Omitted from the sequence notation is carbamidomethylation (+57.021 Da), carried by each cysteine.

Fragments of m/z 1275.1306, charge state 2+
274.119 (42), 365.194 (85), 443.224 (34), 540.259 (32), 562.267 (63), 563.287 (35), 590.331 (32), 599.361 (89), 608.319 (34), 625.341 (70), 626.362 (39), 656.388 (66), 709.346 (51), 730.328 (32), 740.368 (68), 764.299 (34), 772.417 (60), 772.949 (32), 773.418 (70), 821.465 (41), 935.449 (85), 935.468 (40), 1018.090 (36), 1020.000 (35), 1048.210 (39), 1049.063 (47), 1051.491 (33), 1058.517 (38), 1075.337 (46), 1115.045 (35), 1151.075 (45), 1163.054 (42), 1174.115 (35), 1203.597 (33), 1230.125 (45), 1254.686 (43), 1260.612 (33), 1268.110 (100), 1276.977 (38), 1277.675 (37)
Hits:
#1 NHLFLFVNCLIENPEFESQAK (45%)
#2 NHLFIFVNCLIENPEFESQAK (45%)
Precursor neutral mass: 2548.247 Da
Fragment annotation, assuming the first:
mz,ion
365.194,b3
608.319,b5-NH3
625.341,b5
709.346,y6
772.417,b6
935.449,y8

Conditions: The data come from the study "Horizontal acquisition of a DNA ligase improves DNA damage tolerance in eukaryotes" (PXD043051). The sample is from Adineta vaga. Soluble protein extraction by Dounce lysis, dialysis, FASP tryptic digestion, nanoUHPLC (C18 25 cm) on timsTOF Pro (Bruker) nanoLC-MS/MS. Recorded for this sample: material: whole animal soluble protein extract. Protein digestion was performed with trypsin. What were the spectra measured on? timsTOF Pro.